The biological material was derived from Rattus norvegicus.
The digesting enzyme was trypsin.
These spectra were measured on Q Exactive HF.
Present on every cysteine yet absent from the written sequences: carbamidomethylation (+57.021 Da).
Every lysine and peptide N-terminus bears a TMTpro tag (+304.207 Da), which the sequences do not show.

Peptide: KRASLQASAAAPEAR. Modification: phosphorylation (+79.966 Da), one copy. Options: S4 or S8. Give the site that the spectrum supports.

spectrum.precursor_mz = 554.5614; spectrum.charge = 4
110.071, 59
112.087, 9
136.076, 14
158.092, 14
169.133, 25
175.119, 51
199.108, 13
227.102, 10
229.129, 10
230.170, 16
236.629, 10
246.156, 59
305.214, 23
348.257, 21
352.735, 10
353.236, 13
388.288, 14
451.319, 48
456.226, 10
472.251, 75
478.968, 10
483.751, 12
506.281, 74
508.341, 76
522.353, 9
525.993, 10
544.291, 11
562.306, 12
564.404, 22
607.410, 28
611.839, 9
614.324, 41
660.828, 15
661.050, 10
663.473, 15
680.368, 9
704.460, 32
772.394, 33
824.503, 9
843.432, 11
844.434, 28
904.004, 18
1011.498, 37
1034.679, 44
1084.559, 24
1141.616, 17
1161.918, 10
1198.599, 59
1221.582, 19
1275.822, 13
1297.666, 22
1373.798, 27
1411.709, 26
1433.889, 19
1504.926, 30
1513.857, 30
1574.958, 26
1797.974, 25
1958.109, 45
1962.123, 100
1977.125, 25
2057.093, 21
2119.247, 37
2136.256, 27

The modified site is S4, giving KRAS[Phospho]LQASAAAPEAR. S4, not S8, is consistent with y8 at 772.394 and y9 at 843.432.

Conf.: 99%
Peak assignments: 175.12 y1, 246.16 y2, 472.25 y4, 236.63 y4++, 614.32 y6, 772.39 y8, 843.43 y9, 158.09 y1-NH3, 229.13 y2-NH3, 1574.96 b10-H3PO4, 112.09 immonium R-NH3, 305.21 whole tag